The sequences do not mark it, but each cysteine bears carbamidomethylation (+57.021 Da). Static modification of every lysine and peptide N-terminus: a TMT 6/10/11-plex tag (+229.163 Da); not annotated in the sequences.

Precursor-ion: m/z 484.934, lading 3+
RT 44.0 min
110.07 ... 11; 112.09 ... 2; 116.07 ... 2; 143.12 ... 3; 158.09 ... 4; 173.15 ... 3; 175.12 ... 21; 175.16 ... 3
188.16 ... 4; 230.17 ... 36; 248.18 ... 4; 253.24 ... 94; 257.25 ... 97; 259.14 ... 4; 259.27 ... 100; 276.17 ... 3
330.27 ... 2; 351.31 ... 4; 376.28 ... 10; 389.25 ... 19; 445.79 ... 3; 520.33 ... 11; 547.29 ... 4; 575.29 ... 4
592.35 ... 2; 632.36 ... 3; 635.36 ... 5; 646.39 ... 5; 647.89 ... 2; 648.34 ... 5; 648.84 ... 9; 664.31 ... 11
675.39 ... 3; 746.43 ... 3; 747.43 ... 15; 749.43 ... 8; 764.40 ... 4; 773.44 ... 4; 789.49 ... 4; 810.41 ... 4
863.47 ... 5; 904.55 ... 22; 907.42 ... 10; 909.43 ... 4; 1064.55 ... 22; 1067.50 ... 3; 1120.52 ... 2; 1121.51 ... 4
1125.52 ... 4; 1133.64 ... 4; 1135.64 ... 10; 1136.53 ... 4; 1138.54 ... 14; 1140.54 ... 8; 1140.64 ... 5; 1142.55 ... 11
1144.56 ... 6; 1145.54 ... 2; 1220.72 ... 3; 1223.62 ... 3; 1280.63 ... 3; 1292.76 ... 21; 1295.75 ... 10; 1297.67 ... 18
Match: SKDCDLTR, probability 0.90
Mods: only the fixed ones | Theoretical neutral mass: 1451.7808 Da | Explained intensity: 17% | Taxon: Mytilus galloprovincialis | Stretches of unproven order: S1-D3, C4-D5
Ions assigned:
112.09 → imm(R-NH3)
158.09 → y1-NH3
175.12 → y1
230.17 → intact tag
259.14 → y2-NH3
276.17 → y2
389.25 → y3
664.31 → y5
789.49 → b3
1064.55 → b5

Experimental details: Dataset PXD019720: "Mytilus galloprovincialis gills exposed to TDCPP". Sample organism: Mytilus galloprovincialis. Sample details: run type: fraction series; material: gills; mixed conditions: control, solvent control (acetone) and TDCPP 10 µg/L at 7 and 28 days; extract: high pH reversed-phase peptide fraction; fraction: fraction 4. The protein sample was treated with trypsin for digestion. The experiment used LTQ Orbitrap Elite as its mass spectrometer.